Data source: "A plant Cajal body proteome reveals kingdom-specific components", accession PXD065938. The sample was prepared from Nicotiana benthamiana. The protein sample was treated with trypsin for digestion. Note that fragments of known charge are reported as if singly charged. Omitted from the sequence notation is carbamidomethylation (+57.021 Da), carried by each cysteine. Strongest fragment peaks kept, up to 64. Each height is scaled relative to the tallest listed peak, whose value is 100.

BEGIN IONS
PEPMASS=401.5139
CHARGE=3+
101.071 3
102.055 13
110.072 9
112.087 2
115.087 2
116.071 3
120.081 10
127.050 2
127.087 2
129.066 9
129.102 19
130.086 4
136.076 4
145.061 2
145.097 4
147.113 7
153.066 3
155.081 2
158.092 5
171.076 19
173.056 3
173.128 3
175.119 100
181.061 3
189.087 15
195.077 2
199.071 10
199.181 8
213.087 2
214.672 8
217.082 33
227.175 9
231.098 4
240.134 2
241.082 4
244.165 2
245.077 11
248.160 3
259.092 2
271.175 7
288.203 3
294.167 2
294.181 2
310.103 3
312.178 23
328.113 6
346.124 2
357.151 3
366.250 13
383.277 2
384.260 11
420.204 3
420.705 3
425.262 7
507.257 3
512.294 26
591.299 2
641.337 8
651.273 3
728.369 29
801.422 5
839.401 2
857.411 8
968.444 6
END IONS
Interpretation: TDEESESLHR
Confidence: 99%
Intensity explained: 62%
Cleavages seen: 8 of 9
Protein match: Vacuolar protein-sorting-associated protein 37 homolog 1 (LOC107797057, A0AC58U3E2)
Protein positions: 185-194
Residues the ladder does not order: T1-D2
Explained peaks: 175.119 [y1]; 217.082 [b2]; 728.369 [y6]; 512.294 [y4]; 312.178 [y2]; 189.087 [a2]; 102.055 [imm E]; 245.077 [int(DE)]; 199.071 [b2-H2O]; 110.072 [imm H]; 641.337 [y5]; 857.411 [y7]; 425.262 [y3]; 968.444 [y8-H2O]; 328.113 [b3-H2O]; 158.092 [y1-NH3]; 231.098 [int(EE-CO)]; 241.082 [int(EE-H2O)]; 420.204 [y7-H2O^2]; 112.087 [imm R-NH3]; 259.092 [int(EE)]; 839.401 [y7-H2O]; 346.124 [b3]; 294.167 [y2-H2O]